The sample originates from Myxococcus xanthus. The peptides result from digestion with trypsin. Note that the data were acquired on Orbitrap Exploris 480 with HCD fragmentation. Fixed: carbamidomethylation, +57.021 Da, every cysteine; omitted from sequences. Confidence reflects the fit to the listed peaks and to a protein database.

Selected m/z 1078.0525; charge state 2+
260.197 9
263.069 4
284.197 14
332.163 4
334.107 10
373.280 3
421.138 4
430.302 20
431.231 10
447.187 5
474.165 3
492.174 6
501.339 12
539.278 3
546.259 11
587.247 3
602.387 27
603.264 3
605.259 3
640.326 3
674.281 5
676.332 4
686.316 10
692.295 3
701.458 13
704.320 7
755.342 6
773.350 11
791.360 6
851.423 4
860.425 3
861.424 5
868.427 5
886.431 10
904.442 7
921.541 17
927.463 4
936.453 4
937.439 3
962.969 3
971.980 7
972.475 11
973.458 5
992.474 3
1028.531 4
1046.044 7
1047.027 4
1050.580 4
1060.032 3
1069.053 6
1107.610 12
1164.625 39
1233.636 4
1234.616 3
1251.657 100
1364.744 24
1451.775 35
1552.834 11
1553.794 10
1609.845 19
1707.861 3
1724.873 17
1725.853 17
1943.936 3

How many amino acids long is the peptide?
22 residues long.

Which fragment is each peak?
  260.197 y2 +LK
  373.280 y3 +L
  430.302 y4 +G
  501.339 y5 +A
  602.387 y6 +T
  701.458 y7 +V
  921.541 y9 +GY
  1050.580 y10 +E
  1107.610 y11 +G
  1164.625 y12 +G
  1251.657 y13 +S
  1364.744 y14 +I
  1451.775 y15 +S
  1552.834 y16 +T
  1609.845 y17 +G
  1724.873 y18 +D
  936.453 y19 2+ +M[+15.9949]
  971.980 y20 2+ +A
  284.197 b3 +VLA
  431.231 b4 +M[+15.9949]
  546.259 b5 +D
  704.320 b7 +GT
  791.360 b8 +S
  904.442 b9 +I
  1233.636 y13-H2O
  962.969 y20-H2O 2+
  640.326 b7-CH4SO
  686.316 b7-H2O
  773.350 b8-H2O
  886.431 b9-H2O
  973.458 b10-H2O
  676.332 a7
  1069.053 precursor-H2O 2+
  263.069 internal M[+15.9949]D
  332.163 internal LAM[+15.9949]
  334.107 internal AM[+15.9949]D
  421.138 internal M[+15.9949]DGT
  447.187 internal LAM[+15.9949]D
  972.475 y20 2+ isotope

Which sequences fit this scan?
1. VLAM[+15.9949]DGTSISGGEGYVTAGLLK	confident

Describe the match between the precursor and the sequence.
The theoretical m/z is 1078.0512, which gives an error of +1.2 ppm.

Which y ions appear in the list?
y2, y3, y4, y5, y6, y7, y9, y10, y11, y12, y13, y14, y15, y16, y17, y18, y19 and y20.